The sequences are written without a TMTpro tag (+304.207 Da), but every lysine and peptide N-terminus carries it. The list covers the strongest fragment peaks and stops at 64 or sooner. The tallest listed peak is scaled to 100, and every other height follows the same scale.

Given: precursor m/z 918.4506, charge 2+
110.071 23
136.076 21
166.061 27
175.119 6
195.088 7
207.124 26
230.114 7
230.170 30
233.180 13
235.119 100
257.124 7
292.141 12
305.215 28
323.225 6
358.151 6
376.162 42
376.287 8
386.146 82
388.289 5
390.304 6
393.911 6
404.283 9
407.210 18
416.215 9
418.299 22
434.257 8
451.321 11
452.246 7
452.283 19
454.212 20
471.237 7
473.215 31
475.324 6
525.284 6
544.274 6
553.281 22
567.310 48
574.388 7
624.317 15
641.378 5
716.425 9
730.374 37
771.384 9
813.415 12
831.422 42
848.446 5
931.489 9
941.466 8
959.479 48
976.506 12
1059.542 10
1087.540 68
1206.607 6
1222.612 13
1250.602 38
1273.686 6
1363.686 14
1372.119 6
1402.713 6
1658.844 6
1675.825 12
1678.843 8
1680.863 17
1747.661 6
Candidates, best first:
1) FDYTQQYIPHGY, confident
Modifications: only the fixed ones
Chemical formula: C81[13C]7H119N17[15N]2O24
Calculated mass: 1834.8851 Da
Precursor mass error: +0.8 ppm
Matched intensity: 46%
Cleavages seen: 9 of 11
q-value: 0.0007
Neutral mass: 1834.887 Da
Termini: one end was not made by the enzyme
Order taken from the database: H10-Y12
Annotation: 110.071: Imm-H, 136.076: Imm-Y, 292.141: internal PHG, 305.215: tag ion, 358.151: y3-H2O, 376.162: y3, 452.283: b1, 473.215: y4, 567.310: b2, 730.374: b3, 813.415: b4-H2O, 831.422: b4, 931.489: a5, 941.466: b5-H2O, 959.479: b5, 1059.542: a6, 1087.540: b6, 1222.612: a7, 1250.602: b7, 1363.686: b8

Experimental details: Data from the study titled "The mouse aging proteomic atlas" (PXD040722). The sample under study is from Mus musculus. Sample conditions: strain: C57BL/6J; genotype: wild type; mixed in run: ages 6, 15, 24 and 30 months. The proteins had been digested by trypsin. Spectra from Orbitrap Fusion Lumos.